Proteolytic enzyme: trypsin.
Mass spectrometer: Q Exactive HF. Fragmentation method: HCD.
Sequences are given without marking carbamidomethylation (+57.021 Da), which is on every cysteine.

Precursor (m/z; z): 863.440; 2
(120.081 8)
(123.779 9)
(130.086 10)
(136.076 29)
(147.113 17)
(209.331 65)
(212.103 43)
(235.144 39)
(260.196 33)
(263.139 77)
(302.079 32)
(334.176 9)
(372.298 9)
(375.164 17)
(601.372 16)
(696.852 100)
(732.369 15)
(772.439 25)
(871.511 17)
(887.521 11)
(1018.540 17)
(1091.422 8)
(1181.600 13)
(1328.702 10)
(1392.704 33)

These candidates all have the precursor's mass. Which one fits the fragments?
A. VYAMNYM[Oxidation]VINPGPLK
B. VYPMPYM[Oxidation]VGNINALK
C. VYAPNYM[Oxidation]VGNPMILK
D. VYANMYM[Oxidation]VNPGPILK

C
Number of matched b and y ions: 7 for A, 4 for B, 12 for C and 7 for D.

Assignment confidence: 99%
Interpreted peaks:
y1-NH3 130.086
Y immonium 136.076
y1 147.113
internal-PN 212.103
a2 235.144
y2 260.196
b2 263.139
b3 334.176
internal-PNY 375.164
y5 601.372
y12²⁺ 696.852
y13²⁺ 732.369
y7 772.439
y8 871.511
y9 1018.540
y10 1181.600
y12-CH4SO 1328.702
y12 1392.704